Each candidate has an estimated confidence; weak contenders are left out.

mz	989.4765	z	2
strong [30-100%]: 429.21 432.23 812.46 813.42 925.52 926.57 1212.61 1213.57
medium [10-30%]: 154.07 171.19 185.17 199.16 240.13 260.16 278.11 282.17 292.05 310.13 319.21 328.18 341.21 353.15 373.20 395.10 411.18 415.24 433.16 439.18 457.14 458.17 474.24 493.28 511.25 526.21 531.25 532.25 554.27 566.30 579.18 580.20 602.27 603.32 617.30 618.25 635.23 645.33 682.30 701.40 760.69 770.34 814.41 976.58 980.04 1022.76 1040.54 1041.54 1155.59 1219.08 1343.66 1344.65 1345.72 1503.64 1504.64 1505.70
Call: EPTFC(cam)MGDDIPLAVLSGR [almost certain]
PTMs: carbamidomethylation on C5
Elemental formula: C85H136N22O28S2
Monoisotopic mass: 1976.9336 Da
Precursor mass error: +2.5 ppm
Explained intensity: 50%
Backbone bonds with an ion: 12 of 17
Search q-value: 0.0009
Protein match: glutamate synthase (ferredoxin) (Tery_0466, Q119A1)
What each peak is:
319.21 y3
432.23 y4
531.25 y5
602.27 y6
812.46 y8
925.52 y9
1040.54 y10
1155.59 y11
1212.61 y12
1343.66 y13
1503.64 y14
328.18 b3
635.23 b5
415.24 y4-NH3
310.13 b3-H2O
457.14 b4-H2O
199.16 a2
603.32 y6 isotope
813.42 y8 isotope
926.57 y9 isotope
1041.54 y10 isotope
1213.57 y12 isotope
1344.65 y13 isotope

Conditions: The sample was prepared from Trichodesmium erythraeum IMS101. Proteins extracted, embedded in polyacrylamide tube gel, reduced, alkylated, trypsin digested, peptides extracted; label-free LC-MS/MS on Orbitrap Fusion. Sample conditions: strain: IMS101. Digestion enzyme: trypsin. Instrument for these spectra: Orbitrap Fusion. Fragments were measured at unit resolution, so match them within 0.5 m/z.